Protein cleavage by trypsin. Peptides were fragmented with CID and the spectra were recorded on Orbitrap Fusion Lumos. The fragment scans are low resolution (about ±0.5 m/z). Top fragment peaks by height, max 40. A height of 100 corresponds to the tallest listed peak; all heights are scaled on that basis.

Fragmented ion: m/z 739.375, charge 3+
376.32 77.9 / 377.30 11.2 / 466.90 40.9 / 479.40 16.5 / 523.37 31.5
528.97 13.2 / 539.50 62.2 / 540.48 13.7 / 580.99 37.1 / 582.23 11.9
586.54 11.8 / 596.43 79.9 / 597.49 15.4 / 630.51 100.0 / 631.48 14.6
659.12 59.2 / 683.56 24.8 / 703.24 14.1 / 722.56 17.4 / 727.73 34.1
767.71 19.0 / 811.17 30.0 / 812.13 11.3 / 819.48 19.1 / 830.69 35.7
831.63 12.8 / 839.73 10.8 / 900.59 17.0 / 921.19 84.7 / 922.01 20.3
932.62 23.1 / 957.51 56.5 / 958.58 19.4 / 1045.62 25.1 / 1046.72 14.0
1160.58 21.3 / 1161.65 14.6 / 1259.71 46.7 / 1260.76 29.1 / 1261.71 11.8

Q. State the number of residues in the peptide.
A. 17 residues.

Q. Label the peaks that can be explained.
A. y1 +K(+229.16) 376.32, y2 +Y 539.50, y3 +G 596.43, y4 +S 683.56, y6 +C(+57.02)G 900.59, y7 +G 957.51, y7^2 479.40, y8^2 +V 528.97, y9^2 +D 586.54, b6 819.48, b7 +I 932.62, b7^2 466.90, b8 +L 1045.62, b8^2 523.37, b9 +D 1160.58, b9^2 580.99, b10 +V 1259.71, b10^2 630.51, b11^2 +G 659.12, b13^2 +C(+57.02)G 767.71, b14^2 +S 811.17, b15^2 +G 839.73, b16^2 +Y 921.19, y5-H2O 722.56, b15-H2O^2 830.69, y1+i 377.30, y2+i 540.48, y3+i 597.49, b8+i 1046.72, b9+i 1161.65, b10+i 1260.76

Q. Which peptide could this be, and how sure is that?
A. (+229.16)-ATEGAC(+57.02)ILDVGC(+57.02)GSGYK(+229.16) (confidence 99%)